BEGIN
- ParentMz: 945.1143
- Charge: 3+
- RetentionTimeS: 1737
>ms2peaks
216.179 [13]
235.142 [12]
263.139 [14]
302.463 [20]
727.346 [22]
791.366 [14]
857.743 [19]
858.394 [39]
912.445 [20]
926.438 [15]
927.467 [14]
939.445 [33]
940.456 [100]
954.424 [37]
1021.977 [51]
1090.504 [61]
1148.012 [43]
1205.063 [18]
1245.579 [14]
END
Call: YVYIDHYGPC[+57.0215]HEQTRPAVSKPC[+57.0215]R
Match confidence: toss-up, 60%
Also possible: other [toss-up, 40%]
Measured neutral mass: 2832.321 Da
Ions assigned:
| m/z | ion |
|---|---|
| 940.456 | y16++ |
| 1090.504 | y18++ |
| 1021.977 | y17++ |
| 1148.012 | y19++ |
| 954.424 | b7 |
| 939.445 | precursor-NH3+++ |
| 926.438 | a7 |
| 263.139 | b2 |
| 791.366 | b6 |
| 235.142 | a2 |

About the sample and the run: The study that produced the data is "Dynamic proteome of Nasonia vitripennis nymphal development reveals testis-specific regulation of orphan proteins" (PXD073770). Species of origin: Nasonia vitripennis. The proteins underwent trypsin digestion. Data were collected on Q Exactive HF.